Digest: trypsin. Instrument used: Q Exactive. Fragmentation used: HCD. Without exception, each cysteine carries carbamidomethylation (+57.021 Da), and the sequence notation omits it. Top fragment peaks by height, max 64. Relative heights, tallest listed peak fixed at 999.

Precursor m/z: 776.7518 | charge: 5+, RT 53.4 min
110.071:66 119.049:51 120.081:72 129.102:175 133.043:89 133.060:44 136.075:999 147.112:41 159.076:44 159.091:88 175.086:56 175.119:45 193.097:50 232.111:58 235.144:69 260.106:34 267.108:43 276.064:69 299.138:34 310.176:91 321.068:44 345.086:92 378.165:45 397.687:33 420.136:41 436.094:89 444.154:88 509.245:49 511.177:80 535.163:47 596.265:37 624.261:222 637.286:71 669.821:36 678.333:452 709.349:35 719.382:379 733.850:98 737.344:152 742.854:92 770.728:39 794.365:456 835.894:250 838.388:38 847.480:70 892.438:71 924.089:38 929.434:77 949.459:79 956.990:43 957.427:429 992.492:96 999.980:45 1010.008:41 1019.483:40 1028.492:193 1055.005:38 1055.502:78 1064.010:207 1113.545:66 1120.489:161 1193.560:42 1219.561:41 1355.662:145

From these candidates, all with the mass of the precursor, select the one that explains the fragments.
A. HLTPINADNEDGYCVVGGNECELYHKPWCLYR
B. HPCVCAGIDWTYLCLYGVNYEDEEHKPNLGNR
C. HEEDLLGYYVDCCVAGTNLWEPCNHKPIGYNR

C. b and y ions matched: 1 for A, 2 for B and 24 for C.

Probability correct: 99%
Explained peaks: 110.071 (Imm-H), 133.043 (Imm-C(cam)), 136.075 (Imm-Y), 159.076 (int. GT), 159.091 (Imm-W), 175.119 (y1), 232.111 (int. CV-CO), 260.106 (int. CV), 267.108 (b2), 276.064 (int. DC), 321.068 (int. CC), 378.165 (int. YVD), 397.687 (b7 2+), 420.136 (int. CCV), 436.094 (int. DCC), 509.245 (y4), 511.177 (b4), 535.163 (int. VDCC), 596.265 (a5), 624.261 (b5), 637.286 (int. PCNHK), 669.821 (y11-NH3 2+), 678.333 (y11 2+), 709.349 (a6), 719.382 (y6), 733.850 (y12-H2O 2+), 737.344 (b6), 742.854 (y12 2+), 794.365 (b7), 835.894 (y13 2+), 847.480 (y7), 892.438 (y14 2+), 929.434 (a8), 949.459 (y15 2+), 957.427 (b8), 999.980 (y16 2+), 1019.483 (y17-H2O 2+), 1028.492 (y17 2+), 1055.005 (y18-H2O 2+), 1055.502 (y18-NH3 2+), 1064.010 (y18 2+), 1113.545 (y19 2+), 1120.489 (b9), 1193.560 (y20 2+), 1219.561 (b10), 1355.662 (y11)